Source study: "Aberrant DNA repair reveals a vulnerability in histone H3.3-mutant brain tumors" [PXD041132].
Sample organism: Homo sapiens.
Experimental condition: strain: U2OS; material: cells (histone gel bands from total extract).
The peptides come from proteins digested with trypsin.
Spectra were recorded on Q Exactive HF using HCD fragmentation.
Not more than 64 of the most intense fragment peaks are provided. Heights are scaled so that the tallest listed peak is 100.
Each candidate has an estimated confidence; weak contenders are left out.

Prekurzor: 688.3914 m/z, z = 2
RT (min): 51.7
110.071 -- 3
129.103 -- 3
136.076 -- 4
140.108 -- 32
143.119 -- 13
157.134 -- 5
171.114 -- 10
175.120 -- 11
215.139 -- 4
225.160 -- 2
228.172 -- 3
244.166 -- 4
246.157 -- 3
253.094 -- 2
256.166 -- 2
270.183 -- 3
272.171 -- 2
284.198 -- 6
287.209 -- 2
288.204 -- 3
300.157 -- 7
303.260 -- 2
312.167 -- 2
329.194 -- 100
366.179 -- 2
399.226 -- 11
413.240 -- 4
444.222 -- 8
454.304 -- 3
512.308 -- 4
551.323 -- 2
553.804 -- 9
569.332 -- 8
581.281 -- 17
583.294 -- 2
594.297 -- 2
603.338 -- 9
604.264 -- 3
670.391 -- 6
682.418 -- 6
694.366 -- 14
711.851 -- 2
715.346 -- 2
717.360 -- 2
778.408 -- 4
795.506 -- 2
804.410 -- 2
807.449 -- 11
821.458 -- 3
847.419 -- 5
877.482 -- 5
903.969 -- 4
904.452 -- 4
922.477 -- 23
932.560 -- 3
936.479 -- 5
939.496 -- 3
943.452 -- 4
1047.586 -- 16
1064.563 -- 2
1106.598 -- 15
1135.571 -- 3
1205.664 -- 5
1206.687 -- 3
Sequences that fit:
1) GIVK[Propionyl]DIIHDPGR [strong, 90%]
Modifications: propionylation on K4
Theoretical neutral mass: 1374.7619 Da
Precursor error: +4.6 ppm
Explained intensity: 71%
Bonds covered: 9 of 11
Source protein: Large ribosomal subunit protein uL2 (RPL8, P62917)
Organism: Homo sapiens
Precursor neutral mass: 1374.768 Da
Peak identities: 175.120: y1; 329.194: y3; 444.222: y4; 581.281: y5; 694.366: y6; 807.449: y7; 922.477: y8; 1106.598: y9; 553.804: y9^2+; 1205.664: y10; 603.338: y10^2+; 171.114: b2; 270.183: b3; 454.304: b4; 569.332: b5; 682.418: b6; 795.506: b7; 932.560: b8; 1047.586: b9; 312.167: y3-NH3; 551.323: b5-H2O; 143.119: a2; 253.094: internal HD; 284.198: internal VK[Propionyl]; 300.157: internal K[Propionyl]D; 366.179: internal IHD; 399.226: internal VK[Propionyl]D; 413.240: internal K[Propionyl]DI; 512.308: internal IVK[Propionyl]D; 110.071: imm H